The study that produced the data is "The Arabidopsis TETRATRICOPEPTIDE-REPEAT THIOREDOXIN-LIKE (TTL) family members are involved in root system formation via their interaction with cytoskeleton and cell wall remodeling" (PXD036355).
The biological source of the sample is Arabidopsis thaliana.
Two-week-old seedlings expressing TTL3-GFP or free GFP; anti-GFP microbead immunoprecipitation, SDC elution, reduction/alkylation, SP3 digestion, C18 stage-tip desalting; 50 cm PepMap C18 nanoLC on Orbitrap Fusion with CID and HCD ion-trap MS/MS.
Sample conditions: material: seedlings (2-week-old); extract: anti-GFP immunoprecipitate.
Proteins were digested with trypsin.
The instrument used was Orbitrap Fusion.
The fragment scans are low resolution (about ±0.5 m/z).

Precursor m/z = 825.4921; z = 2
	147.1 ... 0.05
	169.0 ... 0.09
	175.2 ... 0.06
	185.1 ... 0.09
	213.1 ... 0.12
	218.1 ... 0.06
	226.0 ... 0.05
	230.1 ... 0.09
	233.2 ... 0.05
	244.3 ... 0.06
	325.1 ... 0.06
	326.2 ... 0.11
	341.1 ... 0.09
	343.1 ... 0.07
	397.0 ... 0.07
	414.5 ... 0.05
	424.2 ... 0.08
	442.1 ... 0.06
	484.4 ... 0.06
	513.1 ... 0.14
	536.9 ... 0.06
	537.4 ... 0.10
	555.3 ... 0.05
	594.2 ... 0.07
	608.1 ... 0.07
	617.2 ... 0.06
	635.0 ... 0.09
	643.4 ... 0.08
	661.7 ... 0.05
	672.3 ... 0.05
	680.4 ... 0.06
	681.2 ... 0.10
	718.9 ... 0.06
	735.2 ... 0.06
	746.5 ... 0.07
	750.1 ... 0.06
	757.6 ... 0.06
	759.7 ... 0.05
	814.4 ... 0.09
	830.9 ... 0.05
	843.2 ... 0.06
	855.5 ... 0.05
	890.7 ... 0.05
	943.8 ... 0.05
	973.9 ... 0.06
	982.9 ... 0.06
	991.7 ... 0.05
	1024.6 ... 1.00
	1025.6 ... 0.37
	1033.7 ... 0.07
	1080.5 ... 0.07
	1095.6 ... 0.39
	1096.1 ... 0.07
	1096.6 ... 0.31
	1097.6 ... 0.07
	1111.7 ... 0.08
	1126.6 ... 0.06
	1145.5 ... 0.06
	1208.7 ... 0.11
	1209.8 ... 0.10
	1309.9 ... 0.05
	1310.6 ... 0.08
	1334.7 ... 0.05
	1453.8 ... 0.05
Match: VIQTLAPLGC[Carbamidomethyl]LPIVR - almost certain
Modifications: carbamidomethylation on C10 | Chemical formula: C75H132N20O19S | Calculated mass: 1648.9698 Da | Precursor mass error: -0.1 ppm | Share of listed intensity explained: 48% | Backbone bonds with an ion: 9 of 14 | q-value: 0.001 | Precursor neutral mass: 1648.970 Da | Specificity: one end was not made by the enzyme
Peak identities: y1+ at 175.2; a2+ at 185.1; b2+ at 213.1; b3+ at 341.1; b4-H2O+ at 424.2; b4+ at 442.1; y4+ at 484.4; y9++ at 513.1; b5-H2O+ at 537.4; b5+ at 555.3; y6+ at 757.6; y7+ at 814.4; y9+ at 1024.6; y9+ iso1 at 1025.6; y10+ at 1095.6; y11+ at 1208.7; y11+ iso1 at 1209.8; y12+ at 1309.9